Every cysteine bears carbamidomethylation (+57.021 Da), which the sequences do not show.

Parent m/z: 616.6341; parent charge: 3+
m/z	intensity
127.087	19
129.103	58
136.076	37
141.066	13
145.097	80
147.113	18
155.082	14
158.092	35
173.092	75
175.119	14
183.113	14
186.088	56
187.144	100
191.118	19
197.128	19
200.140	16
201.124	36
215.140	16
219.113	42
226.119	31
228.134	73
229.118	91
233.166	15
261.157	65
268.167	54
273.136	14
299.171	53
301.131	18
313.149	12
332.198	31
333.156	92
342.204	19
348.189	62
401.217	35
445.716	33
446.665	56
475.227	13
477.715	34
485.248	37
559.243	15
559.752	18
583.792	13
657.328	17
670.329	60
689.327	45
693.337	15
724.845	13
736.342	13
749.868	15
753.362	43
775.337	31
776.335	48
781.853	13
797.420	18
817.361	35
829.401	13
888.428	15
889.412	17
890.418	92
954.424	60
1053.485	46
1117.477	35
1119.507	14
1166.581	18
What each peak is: 129.10: y1-H2O, 136.08: Y immonium, 145.10: a2, 147.11: y1, 155.08: b2-H2O, 173.09: b2, 261.16: y2, 268.17: b3-H2O, 299.17: int. LNA, 332.20: int. AFL, 333.16: int. NAF, 348.19: y3, 445.72: y8-CH4SO^2, 477.72: y8^2, 485.25: y4, 559.24: y9^2, 657.33: y11-CH4SO^2, 670.33: y6, 689.33: y11^2, 724.85: y12^2, 749.87: y13-CH4SO^2, 753.36: y7-CH4SO, 781.85: y13^2, 817.36: y7, 829.40: y14-H2O^2, 890.42: y8-CH4SO, 954.42: y8, 1053.49: y9-CH4SO, 1117.48: y9
Proposed peptide: ATLNAFLYHM[Oxidation]GQHSNK
Estimated probability: 99%
PTMs: oxidation on M10 | Formula: C81H122N24O24S | Mass error: +1.1 ppm | Share of listed intensity explained: 56% | Bond coverage: 12 of 15 | Protein match: ATPase family AAA domain-containing protein 3B (ATAD3B, Q5T9A4) | Protein positions: 431-446 | Species: Homo sapiens | Precursor neutral mass: 1846.880 Da

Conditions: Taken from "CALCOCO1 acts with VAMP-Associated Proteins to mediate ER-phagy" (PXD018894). Organism of origin: Homo sapiens. Conditions of this sample: strain: Flp-In T-REx HEK293; material: cell lysate; genotype: stable expression of EGFP-CALCOCO1; treatment: bait: EGFP-CALCOCO1; extract: GFP immunoprecipitate. Proteins were proteolysed with trypsin. MS instrument: Q Exactive | fragmentation: HCD.